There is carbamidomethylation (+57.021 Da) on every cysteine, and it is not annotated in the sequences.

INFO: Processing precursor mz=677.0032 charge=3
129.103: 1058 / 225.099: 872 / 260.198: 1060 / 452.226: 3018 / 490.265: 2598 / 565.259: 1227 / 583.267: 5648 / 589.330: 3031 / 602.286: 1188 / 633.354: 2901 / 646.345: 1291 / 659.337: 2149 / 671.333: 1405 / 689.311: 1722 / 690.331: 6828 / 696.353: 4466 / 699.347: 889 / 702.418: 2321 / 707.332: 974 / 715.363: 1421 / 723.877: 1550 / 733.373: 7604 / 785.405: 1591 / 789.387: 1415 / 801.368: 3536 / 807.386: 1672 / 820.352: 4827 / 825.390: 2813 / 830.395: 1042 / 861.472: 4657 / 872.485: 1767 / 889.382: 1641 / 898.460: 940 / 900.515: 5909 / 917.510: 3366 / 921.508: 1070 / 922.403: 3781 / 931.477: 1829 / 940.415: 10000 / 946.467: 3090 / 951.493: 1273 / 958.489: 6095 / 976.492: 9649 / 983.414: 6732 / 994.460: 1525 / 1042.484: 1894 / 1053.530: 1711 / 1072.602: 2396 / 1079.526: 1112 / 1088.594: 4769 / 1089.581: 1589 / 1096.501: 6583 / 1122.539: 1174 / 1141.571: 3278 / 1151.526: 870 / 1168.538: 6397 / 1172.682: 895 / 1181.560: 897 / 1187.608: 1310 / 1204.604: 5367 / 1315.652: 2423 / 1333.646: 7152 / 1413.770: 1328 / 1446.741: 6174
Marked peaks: {"b8": 940.42, "y8": 976.49, "y6": 733.37, "y11": 1333.65, "b10": 1168.54, "y12": 1446.74, "y8-18": 958.49, "b5": 583.27, "y10": 1204.60, "y7": 861.47, "b6": 696.35, "b8-18": 922.40, "y16^2+": 946.47, "b4": 452.23, "b7": 825.39, "y11-18": 1315.65, "b7-18": 807.39, "y9": 1089.58, "y12^2+": 723.88, "y6-18": 715.36, "y13^2+": 789.39, "precursor-17^3+": 671.33, "y5": 646.35, "b5-18": 565.26, "y2": 260.20, "y1-18": 129.10, "b2": 225.10, "b10-17": 1151.53}
Best hit: HSNLMLEDLDKSQEEIK
Certainty: 0.99
Modified residues: none
Monoisotopic mass: 2027.9834 Da
Backbone bonds with an ion: 12 of 16
Protein match: Protein 4.1 (EPB41, P11171)
Residues: 663-679
Order not fixed by the main ion series: N3-L4, Q13-E15, I16-K17

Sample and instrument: Source species: Homo sapiens. Experimental condition: material: synovial tissue biopsy; clinical group: rheumatoid arthritis, myeloid pathotype; treatment: none (treatment-naive); extract: total proteome. Proteins were digested with trypsin. Instrument of acquisition: Q Exactive.